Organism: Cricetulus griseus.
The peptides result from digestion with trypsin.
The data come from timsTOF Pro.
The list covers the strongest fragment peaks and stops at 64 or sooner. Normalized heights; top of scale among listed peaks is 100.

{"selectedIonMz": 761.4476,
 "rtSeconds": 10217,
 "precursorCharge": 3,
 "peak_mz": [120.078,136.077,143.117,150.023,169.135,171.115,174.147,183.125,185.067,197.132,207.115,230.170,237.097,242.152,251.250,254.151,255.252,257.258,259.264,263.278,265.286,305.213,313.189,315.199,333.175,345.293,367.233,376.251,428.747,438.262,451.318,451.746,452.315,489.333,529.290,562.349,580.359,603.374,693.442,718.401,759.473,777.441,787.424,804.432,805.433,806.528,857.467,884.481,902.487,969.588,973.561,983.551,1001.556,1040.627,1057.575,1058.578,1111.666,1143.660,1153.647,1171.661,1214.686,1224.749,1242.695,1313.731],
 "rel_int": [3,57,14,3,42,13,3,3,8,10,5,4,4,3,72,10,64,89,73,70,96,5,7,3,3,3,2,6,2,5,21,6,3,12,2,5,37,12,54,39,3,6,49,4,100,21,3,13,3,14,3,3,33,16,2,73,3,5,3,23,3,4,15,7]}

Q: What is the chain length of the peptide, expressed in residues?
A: Peptide length = 16 residues.

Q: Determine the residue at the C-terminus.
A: The residue is lysine (K).

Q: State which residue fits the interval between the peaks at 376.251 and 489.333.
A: The gap equals 113.082 and corresponds to leucine or isoleucine (L/I), which has a residue mass of 113.084.

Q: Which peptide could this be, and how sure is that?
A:
  (+304.21)-ALNDSPVGLAAYILEK(+304.21)	0.99

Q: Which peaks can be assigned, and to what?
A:
* 136.077 = imm(Y)
* 254.151 = PVG internal
* 305.213 = whole tag
* 367.233 = PVGL internal
* 376.251 = b1
* 451.318 = y1
* 489.333 = b2
* 562.349 = y2-H2O
* 580.359 = y2
* 603.374 = b3
* 693.442 = y3
* 718.401 = b4
* 777.441 = a5
* 787.424 = b5-H2O
* 805.433 = b5
* 806.528 = y4
* 884.481 = b6-H2O
* 902.487 = b6
* 969.588 = y5
* 973.561 = a7
* 983.551 = b7-H2O
* 1001.556 = b7
* 1040.627 = y6
* 1058.578 = b8
* 1111.666 = y7
* 1143.660 = a9
* 1153.647 = b9-H2O
* 1171.661 = b9
* 1224.749 = y8
* 1242.695 = b10
* 1313.731 = b11

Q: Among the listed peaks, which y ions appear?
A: y1, y2, y3, y4, y5, y6, y7 and y8.

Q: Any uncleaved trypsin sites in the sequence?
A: It has none.

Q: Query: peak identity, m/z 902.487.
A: At m/z 902.487 the ion is b6, which denotes the first 6 residues (ALNDSP), charge 1+.